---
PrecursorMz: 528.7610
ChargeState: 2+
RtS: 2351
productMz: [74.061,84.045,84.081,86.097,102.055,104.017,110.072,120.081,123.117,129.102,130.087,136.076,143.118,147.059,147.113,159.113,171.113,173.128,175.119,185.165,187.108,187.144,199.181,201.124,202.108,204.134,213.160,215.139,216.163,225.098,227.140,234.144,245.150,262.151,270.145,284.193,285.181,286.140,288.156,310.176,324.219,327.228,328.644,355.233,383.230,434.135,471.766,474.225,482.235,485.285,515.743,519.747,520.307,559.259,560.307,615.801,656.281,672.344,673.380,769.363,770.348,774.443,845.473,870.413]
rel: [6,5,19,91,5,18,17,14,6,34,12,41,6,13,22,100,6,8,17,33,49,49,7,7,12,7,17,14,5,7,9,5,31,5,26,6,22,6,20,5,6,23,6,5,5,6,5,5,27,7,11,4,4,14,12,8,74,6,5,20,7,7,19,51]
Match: SVTIC(pam)GYSR - fairly confident
PTMs: propionamide on C5
Monoisotopic mass: 1055.5070 Da
Precursor error: +0.4 ppm
Intensity explained: 55%
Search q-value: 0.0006
Measured neutral mass: 1055.507 Da
Stretches of unproven order: S1-V2, G6-Y7
Peak labels: 159.113 a2, 86.097 Imm-L/I, 656.281 y5, 870.413 y7, 187.108 b2, 187.144 int TI-CO, 136.076 Imm-Y, 482.235 y4, 270.145 b3-H2O, 288.156 b3, 769.363 y6, 175.119 y1, 215.139 int TI, 173.128 int VT-CO, 201.124 int VT, 328.644 y5^2, 74.061 Imm-T, 383.230 b4-H2O, 262.151 y2

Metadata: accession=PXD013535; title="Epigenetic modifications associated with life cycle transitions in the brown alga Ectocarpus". Origin (species): Ectocarpus siliculosus. The sample: strain: Ec32; material: histones from isolated nuclei; extract: acid-extracted histones, SDS-PAGE gel band, protease digest. The proteins were cleaved with trypsin. Precursors were fragmented using HCD; instrument: Q Exactive HF-X.